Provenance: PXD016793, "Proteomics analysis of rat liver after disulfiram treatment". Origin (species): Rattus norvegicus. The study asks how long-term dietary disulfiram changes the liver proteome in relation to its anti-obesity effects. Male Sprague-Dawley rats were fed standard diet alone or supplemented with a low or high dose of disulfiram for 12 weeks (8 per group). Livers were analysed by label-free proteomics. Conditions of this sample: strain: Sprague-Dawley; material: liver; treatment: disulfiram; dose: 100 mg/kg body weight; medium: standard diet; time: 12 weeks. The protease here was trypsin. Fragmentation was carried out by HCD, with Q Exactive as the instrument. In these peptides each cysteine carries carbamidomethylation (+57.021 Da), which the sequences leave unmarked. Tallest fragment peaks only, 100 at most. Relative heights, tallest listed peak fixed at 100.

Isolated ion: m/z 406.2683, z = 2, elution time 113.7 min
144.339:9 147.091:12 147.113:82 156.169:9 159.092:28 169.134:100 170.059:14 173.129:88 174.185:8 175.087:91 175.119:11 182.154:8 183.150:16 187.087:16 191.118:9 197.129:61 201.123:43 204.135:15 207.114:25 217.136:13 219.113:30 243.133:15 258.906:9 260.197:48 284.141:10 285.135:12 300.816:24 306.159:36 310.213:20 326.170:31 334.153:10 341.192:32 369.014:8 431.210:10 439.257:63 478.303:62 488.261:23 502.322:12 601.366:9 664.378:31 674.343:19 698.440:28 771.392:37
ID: IT(-18.01)IEILK
Assignment confidence: probable, 85%
Alternative assignments: something else (outside chance, 15%)
Molecular formula: C39H70N8O10
Theoretical neutral mass: 810.5215 Da
Bonds covered: 6 of 6
Precursor neutral mass: 810.522 Da
Interpreted peaks:
| m/z | ion |
|---|---|
| 147.113 | y1+ |
| 169.134 | a2+ |
| 197.129 | b2+ |
| 260.197 | y2+ |
| 310.213 | b3+ |
| 326.170 | int T(-18.01)IE |
| 439.257 | b4+ |
| 502.322 | y4+ |
| 698.440 | y6+ |